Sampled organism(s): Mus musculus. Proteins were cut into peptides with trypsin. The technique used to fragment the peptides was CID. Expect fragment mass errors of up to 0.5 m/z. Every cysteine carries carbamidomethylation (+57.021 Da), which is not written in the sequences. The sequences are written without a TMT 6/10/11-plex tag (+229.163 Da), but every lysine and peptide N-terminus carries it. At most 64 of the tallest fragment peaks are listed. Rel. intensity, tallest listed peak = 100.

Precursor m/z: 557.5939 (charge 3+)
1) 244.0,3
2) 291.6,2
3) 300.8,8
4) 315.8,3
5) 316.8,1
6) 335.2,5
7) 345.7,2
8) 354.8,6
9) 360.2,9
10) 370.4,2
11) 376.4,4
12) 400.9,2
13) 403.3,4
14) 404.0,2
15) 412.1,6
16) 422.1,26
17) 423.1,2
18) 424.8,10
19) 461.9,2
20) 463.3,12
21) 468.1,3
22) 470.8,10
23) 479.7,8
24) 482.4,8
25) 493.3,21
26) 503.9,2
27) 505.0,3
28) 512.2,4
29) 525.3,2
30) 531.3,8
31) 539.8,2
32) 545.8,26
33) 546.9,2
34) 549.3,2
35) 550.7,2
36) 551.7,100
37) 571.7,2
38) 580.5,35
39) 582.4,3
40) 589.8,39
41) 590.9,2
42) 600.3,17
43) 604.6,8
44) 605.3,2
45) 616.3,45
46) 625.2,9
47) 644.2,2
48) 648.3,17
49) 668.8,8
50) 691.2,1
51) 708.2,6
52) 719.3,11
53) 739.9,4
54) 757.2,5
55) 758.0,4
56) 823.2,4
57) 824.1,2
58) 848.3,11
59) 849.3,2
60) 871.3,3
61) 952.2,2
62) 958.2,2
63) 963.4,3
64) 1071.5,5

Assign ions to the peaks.
335.2 y2, 354.8 y6^2+, 360.2 b5^2+, 412.1 y7^2+, 422.1 y3, 423.1 y3 M+1, 424.8 b6^2+, 482.4 b7^2+, 493.3 y4, 512.2 y9^2+, 551.7 prec-18^3+, 589.8 b9^2+, 616.3 b10-18^2+, 625.2 b10^2+, 648.3 b4, 708.2 y6, 719.3 b5, 739.9 b12-18^2+, 823.2 y7, 824.1 y7 M+1, 848.3 b6, 849.3 b6 M+1, 963.4 b7

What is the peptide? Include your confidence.
SMTVAEDQSASCR, near certain

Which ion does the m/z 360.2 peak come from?
m/z 360.2: b5^2+, the first 5 residues (SMTVA), charge 2+.